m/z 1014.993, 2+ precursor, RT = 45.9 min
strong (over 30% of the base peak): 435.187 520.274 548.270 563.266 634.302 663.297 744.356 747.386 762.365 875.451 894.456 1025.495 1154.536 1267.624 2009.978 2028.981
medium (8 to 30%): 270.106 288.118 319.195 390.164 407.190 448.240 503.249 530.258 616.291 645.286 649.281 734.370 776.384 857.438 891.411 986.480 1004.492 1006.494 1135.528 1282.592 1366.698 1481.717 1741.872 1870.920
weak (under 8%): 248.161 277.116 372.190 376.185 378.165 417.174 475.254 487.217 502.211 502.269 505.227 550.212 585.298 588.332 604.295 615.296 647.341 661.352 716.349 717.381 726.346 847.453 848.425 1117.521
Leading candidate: GTEFIDVLEMFLADEATK
Conf.: 0.99
Modified residues: none; Calculated monoisotopic mass: 2027.9762 Da; Share of listed intensity explained: 87%; Cleavages seen: 16 of 17; Measured neutral mass: 2027.971 Da; Order not fixed by the main ion series: T17-K18
Fragment assignments: y2 248.161, y3 319.195, y4 448.240, y5 563.266, y6 634.302, y7 747.386, y8 894.456, y9 1025.495, y10 1154.536, y11 1267.624, y12 1366.698, y13 1481.717, y15 1741.872, y16 1870.920, y17++ 986.480, b3 288.118, b4 435.187, b5 548.270, b6 663.297, b7 762.365, b8 875.451, b9 1004.492, b10 1135.528, b11 1282.592, y6-H2O 616.291, b3-H2O 270.106, b4-H2O 417.174, b5-H2O 530.258, b6-H2O 645.286, b7-H2O 744.356, b8-H2O 857.438, b10-H2O 1117.521, a4 407.190, a5 520.274, a7 734.370, a8 847.453, p 2028.981, internal EF 277.116, internal FID 376.185, internal TEF 378.165, internal FIDV 475.254, internal EFID 505.227

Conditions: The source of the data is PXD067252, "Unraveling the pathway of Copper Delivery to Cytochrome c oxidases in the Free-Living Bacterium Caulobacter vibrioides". Species sampled: Caulobacter vibrioides NA1000. Sample conditions: strain: NA1000; material: whole cells. Digestion: trypsin. Analysis was carried out on timsTOF Pro.